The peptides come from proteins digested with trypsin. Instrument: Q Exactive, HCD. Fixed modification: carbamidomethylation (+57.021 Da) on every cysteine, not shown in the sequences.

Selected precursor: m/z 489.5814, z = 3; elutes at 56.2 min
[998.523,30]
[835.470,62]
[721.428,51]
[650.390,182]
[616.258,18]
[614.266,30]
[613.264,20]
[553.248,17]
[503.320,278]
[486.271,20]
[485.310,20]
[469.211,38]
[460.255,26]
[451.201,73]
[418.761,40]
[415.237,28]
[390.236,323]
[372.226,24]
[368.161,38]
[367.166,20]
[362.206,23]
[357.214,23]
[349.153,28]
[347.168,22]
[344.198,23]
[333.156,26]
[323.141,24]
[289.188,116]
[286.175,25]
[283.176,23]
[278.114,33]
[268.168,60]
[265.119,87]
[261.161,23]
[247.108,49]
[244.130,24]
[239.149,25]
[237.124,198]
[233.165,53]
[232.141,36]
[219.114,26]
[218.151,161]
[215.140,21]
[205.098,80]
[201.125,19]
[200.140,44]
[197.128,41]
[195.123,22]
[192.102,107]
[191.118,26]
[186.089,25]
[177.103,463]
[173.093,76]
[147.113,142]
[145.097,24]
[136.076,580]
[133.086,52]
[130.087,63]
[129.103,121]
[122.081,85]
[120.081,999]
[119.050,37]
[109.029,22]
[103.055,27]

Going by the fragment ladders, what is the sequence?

In neutral form, the 3+ precursor at m/z 489.5814 has a mass of 1465.722 Da.

The y-ion series, read from the C-terminus, with a start of 19.018 (water plus a proton):
y1 147.113: +128.095 = K
y2 218.151: +71.038 = A
y3 289.188: +71.037 = A
y4 390.236: +101.048 = T
y5 503.320: +113.084 = L/I
y6 650.390: +147.070 = F
y7 721.428: +71.038 = A
y8 835.470: +114.042 = N
From the end of the y ladder to the whole peptide (MH+): 631.26 = a gap (residues unknown)

Reading the b ions from the N-terminus, with a proton (1.007) as the start:
b2 205.098: +204.091 = a gap that could be F + G
b3 368.161: +163.063 = Y
b4 469.211: +101.050 = T

From b 469.211, y 835.470 and the neutral mass: 163.06 = Y

So far the sequence reads <204.091>YTYNAFLTAAK, with masses in place of the unread parts. Read L as L or I.

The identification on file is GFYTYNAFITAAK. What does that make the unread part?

Gap 204.091 -> GF (204.090)
The peptide's calculated mass is 1465.724 Da.

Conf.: firm
What each peak is:
120.081,F immonium
129.103,y(1)-18
130.087,y(1)-17
136.076,Y immonium
145.097,y(3)^2+
147.113,y(1)
173.093,int TA
177.103,a(2)
186.089,int NA
191.118,int AF-28
197.128,int IT-18
200.140,y(2)-18
201.125,y(2)-17
205.098,b(2)
215.140,int IT
218.151,y(2)
219.114,int AF
233.165,int FI-28
237.124,int YT-28
244.130,int TAA
247.108,int YT-18
261.161,int FI
265.119,int YT
268.168,int ITA-18
278.114,int YN
286.175,int ITA
289.188,y(3)
333.156,int NAF
344.198,int FIT-18
349.153,int YNA
357.214,int ITAA
362.206,int FIT
368.161,b(3)
372.226,y(4)-18
390.236,y(4)
451.201,b(4)-18
469.211,b(4)
485.310,y(5)-18
503.320,y(5)
614.266,b(5)-18
650.390,y(6)
721.428,y(7)
835.470,y(8)